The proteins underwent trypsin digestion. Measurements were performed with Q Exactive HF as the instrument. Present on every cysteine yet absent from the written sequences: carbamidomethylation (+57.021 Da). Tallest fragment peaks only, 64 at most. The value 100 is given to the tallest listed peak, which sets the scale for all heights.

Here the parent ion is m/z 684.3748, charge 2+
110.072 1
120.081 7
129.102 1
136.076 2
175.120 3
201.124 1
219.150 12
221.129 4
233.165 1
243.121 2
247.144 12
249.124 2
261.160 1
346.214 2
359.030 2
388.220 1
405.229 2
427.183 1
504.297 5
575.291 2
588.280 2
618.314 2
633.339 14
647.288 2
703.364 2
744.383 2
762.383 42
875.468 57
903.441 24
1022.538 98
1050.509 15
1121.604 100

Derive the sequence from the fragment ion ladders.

Charge 2+ and m/z 684.3748 put the neutral mass of the precursor at 1366.735 Da.

y ions: C-terminus first, starting mass water plus a proton (19.018):
y1 175.120: +156.102 = R
y3 405.229: +230.109 = tentatively E + T, or M + V, order unknown
y4 504.297: +99.068 = V
y5 633.339: +129.042 = E
y6 762.383: +129.044 = E
y7 875.468: +113.085 = L/I
y8 1022.538: +147.070 = F
y9 1121.604: +99.066 = V
Beyond the last y ion, up to the whole peptide (MH+): 246.14 = tentatively F + V, order unknown

With a proton (1.007) as the starting point, the b ladder from the N-terminus reads:
b2 247.144: +246.137 = tentatively F + V, order unknown
b3 346.214: +99.070 = V

These steps get as far as (246.137 Da)VFLEEV(230.109 Da)R, leaving the gaps open. Read L as L or I.

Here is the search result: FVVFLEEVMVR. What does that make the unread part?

Gap 246.137 -> FV (246.137)
Gap 230.109 -> MV (230.109)
Whole peptide: calculated 1366.732 Da, measured 1366.735.

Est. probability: 0.99
Explained peaks: 1121.604 y9, 1022.538 y8, 875.468 y7, 762.383 y6, 633.339 y5, 219.150 a2, 247.144 b2, 120.081 imm. F, 504.297 y4, 175.120 y1, 346.214 b3, 405.229 y3, 233.165 int. FL-28, 261.160 int. FL